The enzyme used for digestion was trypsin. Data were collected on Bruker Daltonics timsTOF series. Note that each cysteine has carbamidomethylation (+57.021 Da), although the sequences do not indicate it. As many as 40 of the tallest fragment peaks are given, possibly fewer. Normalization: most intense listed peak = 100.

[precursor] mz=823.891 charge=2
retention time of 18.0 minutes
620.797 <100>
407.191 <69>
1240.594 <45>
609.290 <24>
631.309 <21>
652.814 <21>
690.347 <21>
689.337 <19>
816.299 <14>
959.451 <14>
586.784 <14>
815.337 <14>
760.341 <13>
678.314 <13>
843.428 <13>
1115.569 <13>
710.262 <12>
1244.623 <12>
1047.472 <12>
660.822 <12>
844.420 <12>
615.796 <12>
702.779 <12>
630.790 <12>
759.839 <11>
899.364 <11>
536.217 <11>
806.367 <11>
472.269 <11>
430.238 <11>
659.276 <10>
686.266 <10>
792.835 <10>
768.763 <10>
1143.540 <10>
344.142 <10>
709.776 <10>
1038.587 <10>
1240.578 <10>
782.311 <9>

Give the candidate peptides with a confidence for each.
KYDPPLEDGAMPSAR
P(correct): 0.99

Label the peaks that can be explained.
b3 = 407.191, y4 = 430.238, y12 2+ = 620.797, y13 2+ = 678.314, y7 = 689.337, y14 2+ = 759.839, y14 2+ 13C = 760.341, b7 = 843.428, y11 = 1143.540, y12 = 1240.594

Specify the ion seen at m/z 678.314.
Identity of m/z 678.314: y13 2+ - the last 13 residues (DPPLEDGAMPSAR), charge 2+.

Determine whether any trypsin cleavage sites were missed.
The chain stayed uncut after K1, which makes 1.

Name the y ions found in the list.
y4, y7, y11, y12, y13 and y14.